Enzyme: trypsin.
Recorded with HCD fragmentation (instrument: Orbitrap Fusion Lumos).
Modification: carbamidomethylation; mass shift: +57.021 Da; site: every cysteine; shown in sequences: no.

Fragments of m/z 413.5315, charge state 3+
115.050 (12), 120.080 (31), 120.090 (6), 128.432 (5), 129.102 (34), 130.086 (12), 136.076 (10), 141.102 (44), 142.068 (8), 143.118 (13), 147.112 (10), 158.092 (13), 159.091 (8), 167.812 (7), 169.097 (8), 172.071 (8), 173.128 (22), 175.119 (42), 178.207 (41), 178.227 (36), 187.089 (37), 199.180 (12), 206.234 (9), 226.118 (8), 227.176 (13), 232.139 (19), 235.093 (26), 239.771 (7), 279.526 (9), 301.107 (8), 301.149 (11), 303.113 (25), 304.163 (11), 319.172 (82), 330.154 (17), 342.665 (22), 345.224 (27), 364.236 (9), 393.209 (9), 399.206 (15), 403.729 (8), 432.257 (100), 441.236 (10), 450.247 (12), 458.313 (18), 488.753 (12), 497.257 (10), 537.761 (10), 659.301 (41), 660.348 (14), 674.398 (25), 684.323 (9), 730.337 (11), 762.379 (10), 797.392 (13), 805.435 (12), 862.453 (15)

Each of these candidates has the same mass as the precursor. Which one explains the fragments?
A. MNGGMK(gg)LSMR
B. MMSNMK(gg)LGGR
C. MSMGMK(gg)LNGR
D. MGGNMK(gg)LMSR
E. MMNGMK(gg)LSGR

Option E.

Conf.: 99%
Matched peaks: 158.092 (y(1)-NH3), 175.119 (y(1)), 232.139 (y(2)), 235.093 (a(2)), 303.113 (int(MNG)), 319.172 (y(3)), 432.257 (y(4)), 488.753 (y(8)²⁺), 674.398 (y(5)), 805.435 (y(6)), 862.453 (y(7))